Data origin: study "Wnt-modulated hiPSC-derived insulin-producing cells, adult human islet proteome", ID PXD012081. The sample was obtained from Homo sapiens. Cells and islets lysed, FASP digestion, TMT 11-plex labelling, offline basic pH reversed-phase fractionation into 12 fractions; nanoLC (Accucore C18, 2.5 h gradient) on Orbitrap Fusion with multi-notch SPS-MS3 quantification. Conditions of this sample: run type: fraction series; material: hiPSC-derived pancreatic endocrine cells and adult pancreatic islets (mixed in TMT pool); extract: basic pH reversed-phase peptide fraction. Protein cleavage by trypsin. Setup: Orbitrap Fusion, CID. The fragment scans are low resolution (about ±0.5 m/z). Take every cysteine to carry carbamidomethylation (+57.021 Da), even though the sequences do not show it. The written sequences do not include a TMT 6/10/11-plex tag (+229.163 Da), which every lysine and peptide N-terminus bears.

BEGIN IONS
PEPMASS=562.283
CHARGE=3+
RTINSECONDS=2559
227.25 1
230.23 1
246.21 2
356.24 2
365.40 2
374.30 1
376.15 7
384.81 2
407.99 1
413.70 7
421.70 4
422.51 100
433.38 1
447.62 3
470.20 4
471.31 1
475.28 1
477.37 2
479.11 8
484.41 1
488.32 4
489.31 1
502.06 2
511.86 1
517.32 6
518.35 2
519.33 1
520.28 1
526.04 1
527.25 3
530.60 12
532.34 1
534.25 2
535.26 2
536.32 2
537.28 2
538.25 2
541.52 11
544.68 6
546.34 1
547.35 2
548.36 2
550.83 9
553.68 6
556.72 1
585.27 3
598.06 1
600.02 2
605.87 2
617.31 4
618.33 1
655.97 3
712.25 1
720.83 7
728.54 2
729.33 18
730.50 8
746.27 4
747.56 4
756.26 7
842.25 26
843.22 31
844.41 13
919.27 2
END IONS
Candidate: TDAPDLPEENQAR (near certain)
Modifications: only the fixed ones | Elemental formula: C67[13C]4H114N19[15N]O27 | Matched intensity: 61% | Bonds covered: 6 of 12 | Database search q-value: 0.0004 | Source protein: Complement C5 (C5, P01031) | Residues: 437-449 | Neutral mass: 1683.827 Da
Annotation:
| m/z | ion |
|---|---|
| 356.24 | y3-H2O |
| 421.70 | b6(2+) |
| 422.51 | y7(2+) |
| 488.32 | y4 |
| 489.31 | y4+i |
| 517.32 | b3 |
| 518.35 | b3+i |
| 527.25 | y9-H2O(2+) |
| 617.31 | y5 |
| 618.33 | y5+i |
| 729.33 | b5 |
| 730.50 | b5+i |
| 746.27 | y6 |
| 842.25 | b6 |
| 843.22 | y7 |
| 844.41 | y7+i |